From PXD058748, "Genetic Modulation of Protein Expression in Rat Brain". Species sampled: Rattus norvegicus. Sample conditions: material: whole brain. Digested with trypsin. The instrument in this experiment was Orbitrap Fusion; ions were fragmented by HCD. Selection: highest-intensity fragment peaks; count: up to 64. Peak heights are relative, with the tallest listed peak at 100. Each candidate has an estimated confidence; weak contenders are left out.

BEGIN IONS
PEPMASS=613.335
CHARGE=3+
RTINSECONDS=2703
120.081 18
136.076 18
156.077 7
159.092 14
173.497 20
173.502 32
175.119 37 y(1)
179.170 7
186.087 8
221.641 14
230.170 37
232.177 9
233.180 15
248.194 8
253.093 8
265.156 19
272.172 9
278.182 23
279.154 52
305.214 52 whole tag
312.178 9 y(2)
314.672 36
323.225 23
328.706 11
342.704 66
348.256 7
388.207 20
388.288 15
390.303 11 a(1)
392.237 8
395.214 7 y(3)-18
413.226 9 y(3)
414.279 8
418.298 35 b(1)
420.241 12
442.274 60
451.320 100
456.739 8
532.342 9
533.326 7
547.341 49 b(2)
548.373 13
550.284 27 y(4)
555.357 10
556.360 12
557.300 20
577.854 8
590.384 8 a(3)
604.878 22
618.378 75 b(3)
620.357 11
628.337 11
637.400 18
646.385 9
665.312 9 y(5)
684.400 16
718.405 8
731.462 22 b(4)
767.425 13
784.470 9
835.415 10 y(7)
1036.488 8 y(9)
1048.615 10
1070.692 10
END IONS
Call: (+304.21)-LEAIANSGLDHTHR
Assignment confidence: secure, 99%
Next best: nothing close
Modifications: a TMTpro tag on the N-terminus
Elemental formula: C72[13C]7H129N23[15N]2O25
Backbone bonds with an ion: 11 of 13
Protein's organism: Rattus norvegicus
Observed mass: 1836.983 Da
Order not shown by the fragments: N6-S7, G8-L9